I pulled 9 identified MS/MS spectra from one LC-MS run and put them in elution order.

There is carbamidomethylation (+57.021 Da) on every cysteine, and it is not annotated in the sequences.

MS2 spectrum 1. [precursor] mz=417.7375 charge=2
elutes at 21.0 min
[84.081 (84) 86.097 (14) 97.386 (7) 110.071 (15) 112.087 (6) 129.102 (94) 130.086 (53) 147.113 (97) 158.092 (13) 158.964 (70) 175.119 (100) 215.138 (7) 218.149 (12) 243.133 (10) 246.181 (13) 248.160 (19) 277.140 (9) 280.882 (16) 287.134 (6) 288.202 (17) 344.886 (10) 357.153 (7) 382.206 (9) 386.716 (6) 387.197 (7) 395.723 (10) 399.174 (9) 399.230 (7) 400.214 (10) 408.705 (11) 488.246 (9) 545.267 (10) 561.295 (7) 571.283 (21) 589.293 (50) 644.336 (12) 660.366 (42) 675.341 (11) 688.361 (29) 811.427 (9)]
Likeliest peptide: RTETTVK
Assignment confidence: fairly high, 95%
Lower-ranked matches: none
Formula: C34H63N11O13
Cleavages seen: 4 of 6
Neutral mass: 833.460 Da
What each peak is: {"84.081": "K-NH3 immonium", "112.087": "R-NH3 immonium", "129.102": "y1-H2O", "130.086": "y1-NH3", "147.113": "y1", "246.181": "y2", "387.197": "b3", "488.246": "b4", "561.295": "a5", "571.283": "b5-H2O", "589.293": "b5", "660.366": "a6", "688.361": "b6"}

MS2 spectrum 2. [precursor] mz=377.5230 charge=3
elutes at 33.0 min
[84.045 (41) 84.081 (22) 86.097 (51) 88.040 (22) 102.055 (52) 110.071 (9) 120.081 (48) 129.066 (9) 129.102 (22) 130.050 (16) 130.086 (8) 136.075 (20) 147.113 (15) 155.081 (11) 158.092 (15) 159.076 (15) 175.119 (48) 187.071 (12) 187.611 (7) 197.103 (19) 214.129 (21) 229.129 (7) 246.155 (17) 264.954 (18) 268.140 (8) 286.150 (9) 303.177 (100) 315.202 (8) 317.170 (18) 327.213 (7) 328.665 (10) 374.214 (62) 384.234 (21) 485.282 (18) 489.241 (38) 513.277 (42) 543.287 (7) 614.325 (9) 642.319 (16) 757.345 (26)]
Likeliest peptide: GRLGEEDAGAR
Assignment confidence: high, 99%
Lower-ranked matches: none
Formula: C44H75N17O18
Cleavages seen: 9 of 10
Neutral mass: 1129.547 Da
What each peak is: {"84.045": "E-H2O immonium", "86.097": "L/I immonium", "88.040": "D immonium", "102.055": "E immonium", "129.066": "AG internal", "158.092": "y1-NH3", "159.076": "GE-CO internal", "175.119": "y1", "187.071": "GE internal", "187.611": "y4++", "197.103": "b2-NH3", "214.129": "b2", "229.129": "y2-NH3", "246.155": "y2", "286.150": "y3-NH3", "303.177": "y3", "327.213": "b3", "374.214": "y4", "384.234": "b4", "485.282": "a5", "489.241": "y5", "513.277": "b5", "614.325": "a6", "642.319": "b6", "757.345": "b7"}

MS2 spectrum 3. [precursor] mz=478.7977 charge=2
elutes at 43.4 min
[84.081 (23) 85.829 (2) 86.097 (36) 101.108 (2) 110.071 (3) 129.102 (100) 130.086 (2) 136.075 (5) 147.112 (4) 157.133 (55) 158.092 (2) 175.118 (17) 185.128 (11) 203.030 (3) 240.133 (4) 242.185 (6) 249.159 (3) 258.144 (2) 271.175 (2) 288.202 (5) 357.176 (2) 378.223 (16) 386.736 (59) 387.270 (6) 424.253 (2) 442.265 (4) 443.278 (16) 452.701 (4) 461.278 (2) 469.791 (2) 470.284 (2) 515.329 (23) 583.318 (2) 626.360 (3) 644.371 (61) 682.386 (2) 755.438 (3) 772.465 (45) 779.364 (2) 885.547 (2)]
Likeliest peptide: ALKEQVIR
Assignment confidence: high, 99%
Lower-ranked matches: none
Formula: C42H77N13O12
Cleavages seen: 7 of 7
Neutral mass: 955.581 Da
What each peak is: {"84.081": "K-NH3 immonium", "86.097": "L/I immonium", "101.108": "K immonium", "157.133": "a2", "158.092": "y1-NH3", "175.118": "y1", "185.128": "b2", "240.133": "KE-H2O internal", "242.185": "LK internal", "258.144": "KE internal", "271.175": "y2-NH3", "288.202": "y2", "357.176": "EQV internal", "378.223": "y6-NH3++", "386.736": "y6++", "387.270": "y3", "424.253": "b4-H2O", "442.265": "b4", "443.278": "y7++", "469.791": "parent-H2O++", "470.284": "parent-NH3++", "515.329": "y4", "626.360": "y5-H2O", "644.371": "y5", "755.438": "y6-NH3", "772.465": "y6", "885.547": "y7"}

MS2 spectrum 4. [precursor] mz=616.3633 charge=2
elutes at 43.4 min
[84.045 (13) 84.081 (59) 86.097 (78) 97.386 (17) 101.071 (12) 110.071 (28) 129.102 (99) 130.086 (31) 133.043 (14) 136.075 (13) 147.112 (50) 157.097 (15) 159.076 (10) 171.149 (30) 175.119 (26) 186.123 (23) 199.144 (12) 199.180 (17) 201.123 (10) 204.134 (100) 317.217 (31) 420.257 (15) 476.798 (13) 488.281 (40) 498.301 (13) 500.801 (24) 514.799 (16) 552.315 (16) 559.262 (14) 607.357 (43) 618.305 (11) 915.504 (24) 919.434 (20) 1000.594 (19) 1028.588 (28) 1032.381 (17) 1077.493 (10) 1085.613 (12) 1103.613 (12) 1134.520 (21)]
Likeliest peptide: IIRDKGTMLGK
Assignment confidence: fairly high, 90%
Lower-ranked matches: none
Formula: C53H98N16O15S
Cleavages seen: 4 of 10
Neutral mass: 1230.712 Da
What each peak is: {"84.081": "K-NH3 immonium", "86.097": "L/I immonium", "129.102": "y1-H2O", "130.086": "y1-NH3", "147.112": "y1", "159.076": "GT internal", "186.123": "y2-H2O", "199.180": "a2", "204.134": "y2", "317.217": "y3", "498.301": "b4", "514.799": "b9++", "607.357": "parent-H2O++", "915.504": "b8", "1000.594": "a9", "1028.588": "b9", "1085.613": "b10"}

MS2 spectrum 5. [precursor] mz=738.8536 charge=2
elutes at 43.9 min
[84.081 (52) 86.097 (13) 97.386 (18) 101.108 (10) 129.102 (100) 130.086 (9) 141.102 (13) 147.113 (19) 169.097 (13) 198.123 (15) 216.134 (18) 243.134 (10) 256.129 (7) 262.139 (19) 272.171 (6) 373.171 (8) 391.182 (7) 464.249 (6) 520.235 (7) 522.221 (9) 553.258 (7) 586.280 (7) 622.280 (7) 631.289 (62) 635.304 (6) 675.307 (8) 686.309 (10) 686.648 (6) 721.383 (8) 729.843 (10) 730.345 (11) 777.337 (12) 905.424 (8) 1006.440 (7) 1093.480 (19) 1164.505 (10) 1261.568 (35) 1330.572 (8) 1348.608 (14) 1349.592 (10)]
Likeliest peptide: KSPASGQGPM[+15.9949]CNVK
Assignment confidence: fairly high, 90%
Lower-ranked matches: none
Formula: C59H101N19O21S2
Cleavages seen: 6 of 13
Neutral mass: 1475.693 Da
What each peak is: {"84.081": "K-NH3 immonium", "101.108": "a1", "129.102": "y1-H2O", "130.086": "y1-NH3", "141.102": "PA-CO internal", "147.113": "y1", "169.097": "PA internal", "198.123": "b2-H2O", "216.134": "b2", "256.129": "SPA internal", "622.280": "y12-H2O++", "631.289": "y12++", "729.843": "parent-H2O++", "730.345": "parent-NH3++", "1006.440": "y9", "1093.480": "y10", "1164.505": "y11", "1261.568": "y12", "1330.572": "b13", "1348.608": "y13"}

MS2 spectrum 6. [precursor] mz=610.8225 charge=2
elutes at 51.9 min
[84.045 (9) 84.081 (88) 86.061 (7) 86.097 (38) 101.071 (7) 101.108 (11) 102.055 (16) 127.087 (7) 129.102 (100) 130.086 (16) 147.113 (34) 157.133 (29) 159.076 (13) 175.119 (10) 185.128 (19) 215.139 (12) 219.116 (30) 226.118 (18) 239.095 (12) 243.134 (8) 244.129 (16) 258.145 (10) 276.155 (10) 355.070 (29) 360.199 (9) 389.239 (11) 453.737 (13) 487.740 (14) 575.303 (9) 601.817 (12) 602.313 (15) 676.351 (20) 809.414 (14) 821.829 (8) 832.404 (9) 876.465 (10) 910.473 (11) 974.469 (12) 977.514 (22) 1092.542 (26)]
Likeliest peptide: KDTSITGELEK
Assignment confidence: high, 99%
Lower-ranked matches: none
Formula: C51H89N13O21
Cleavages seen: 8 of 10
Neutral mass: 1219.630 Da
What each peak is: {"84.045": "E-H2O immonium", "84.081": "K-NH3 immonium", "86.097": "L/I immonium", "101.108": "a1", "102.055": "E immonium", "129.102": "y1-H2O", "130.086": "y1-NH3", "147.113": "y1", "226.118": "b2-H2O", "244.129": "b2", "258.145": "y2-H2O", "276.155": "y2", "389.239": "y3", "575.303": "y5", "601.817": "parent-H2O++", "602.313": "parent-NH3++", "676.351": "y6", "832.404": "b8", "876.465": "y8", "977.514": "y9", "1092.542": "y10"}

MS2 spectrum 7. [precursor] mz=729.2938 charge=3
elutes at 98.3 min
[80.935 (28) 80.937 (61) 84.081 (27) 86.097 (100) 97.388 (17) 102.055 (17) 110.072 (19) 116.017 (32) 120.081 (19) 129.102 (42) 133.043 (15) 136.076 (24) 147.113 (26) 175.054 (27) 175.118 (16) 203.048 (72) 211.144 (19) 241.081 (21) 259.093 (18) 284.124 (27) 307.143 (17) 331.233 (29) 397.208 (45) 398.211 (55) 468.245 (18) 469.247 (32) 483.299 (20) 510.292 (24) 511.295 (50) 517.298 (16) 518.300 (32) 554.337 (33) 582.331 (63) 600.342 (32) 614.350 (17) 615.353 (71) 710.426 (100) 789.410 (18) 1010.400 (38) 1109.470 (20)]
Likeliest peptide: [+42.0106]-CEEEDSTALVCDNGSGLCK
Assignment confidence: fairly high, 90%
Lower-ranked matches: none
Formula: C84H136N24O38S3
Cleavages seen: 5 of 18
Neutral mass: 2184.860 Da
What each peak is: {"84.081": "K-NH3 immonium", "86.097": "L/I immonium", "102.055": "E immonium", "129.102": "y1-H2O", "133.043": "C(cam) immonium", "147.113": "y1", "175.054": "a1", "203.048": "b1", "307.143": "y2", "1010.400": "y9", "1109.470": "y10"}

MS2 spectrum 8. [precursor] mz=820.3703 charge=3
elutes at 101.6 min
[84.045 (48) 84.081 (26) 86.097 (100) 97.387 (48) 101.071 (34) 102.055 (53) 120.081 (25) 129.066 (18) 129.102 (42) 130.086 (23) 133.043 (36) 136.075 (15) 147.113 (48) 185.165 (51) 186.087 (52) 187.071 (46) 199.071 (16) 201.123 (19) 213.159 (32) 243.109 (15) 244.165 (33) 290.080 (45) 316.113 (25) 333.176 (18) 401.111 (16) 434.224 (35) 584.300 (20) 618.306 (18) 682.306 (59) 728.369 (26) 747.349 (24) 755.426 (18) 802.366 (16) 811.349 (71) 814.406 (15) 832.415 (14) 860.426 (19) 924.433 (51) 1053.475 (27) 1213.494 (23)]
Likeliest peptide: VIQNEFTVGEECELETM[+15.9949]TGEK
Assignment confidence: high, 99%
Lower-ranked matches: none
Formula: C102H163N25O41S2
Cleavages seen: 11 of 20
Neutral mass: 2458.089 Da
What each peak is: {"84.045": "E-H2O immonium", "84.081": "K-NH3 immonium", "86.097": "L/I immonium", "101.071": "Q immonium", "102.055": "E immonium", "120.081": "F immonium", "129.102": "y1-H2O", "130.086": "y1-NH3", "133.043": "C(cam) immonium", "147.113": "y1", "185.165": "a2", "187.071": "GE internal", "201.123": "TV internal", "213.159": "b2", "243.109": "QN internal", "290.080": "EC internal", "316.113": "GEE internal", "333.176": "y3", "434.224": "y4", "584.300": "b5", "618.306": "y6-CH4SO", "682.306": "y6", "747.349": "y7-CH4SO", "811.349": "y7", "814.406": "b7-H2O", "832.415": "b7", "924.433": "y8", "1053.475": "y9", "1213.494": "y10"}

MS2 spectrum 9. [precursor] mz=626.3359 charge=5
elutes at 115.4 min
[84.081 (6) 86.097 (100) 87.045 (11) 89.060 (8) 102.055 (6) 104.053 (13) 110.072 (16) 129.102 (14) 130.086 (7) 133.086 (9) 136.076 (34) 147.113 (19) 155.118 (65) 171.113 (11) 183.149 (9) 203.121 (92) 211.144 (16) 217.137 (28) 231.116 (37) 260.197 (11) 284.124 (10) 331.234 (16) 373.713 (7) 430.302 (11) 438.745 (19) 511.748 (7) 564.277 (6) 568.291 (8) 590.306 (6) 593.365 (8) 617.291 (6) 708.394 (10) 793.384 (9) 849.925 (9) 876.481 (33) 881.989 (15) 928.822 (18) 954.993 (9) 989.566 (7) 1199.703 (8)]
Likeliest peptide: VMIGENVDEKHLPTLDHPIIPADYVAIK
Assignment confidence: fairly high, 90%
Lower-ranked matches: none
Formula: C142H227N35O42S
Cleavages seen: 12 of 27
Neutral mass: 3126.643 Da
What each peak is: {"84.081": "K-NH3 immonium", "86.097": "L/I immonium", "102.055": "E immonium", "104.053": "M immonium", "110.072": "H immonium", "129.102": "y1-H2O", "130.086": "y1-NH3", "136.076": "Y immonium", "147.113": "y1", "171.113": "IG internal", "183.149": "LP-CO internal", "203.121": "a2", "211.144": "LP internal", "231.116": "b2", "260.197": "y2", "284.124": "PAD internal", "331.234": "y3", "430.302": "y4", "438.745": "y8++", "564.277": "PTLDH internal", "593.365": "y5", "617.291": "PADYVA internal", "708.394": "y6", "876.481": "y8", "881.989": "y16++", "928.822": "y25+++", "989.566": "y9", "1199.703": "y11"}

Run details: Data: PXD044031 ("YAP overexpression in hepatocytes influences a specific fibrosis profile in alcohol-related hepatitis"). Source species: Homo sapiens. Experimental condition: material: liver tissue; extract: insoluble fraction (RIPA pellet re-extraction). Protease for the digest: trypsin. Fragmentation: HCD; instrument: Q Exactive Plus.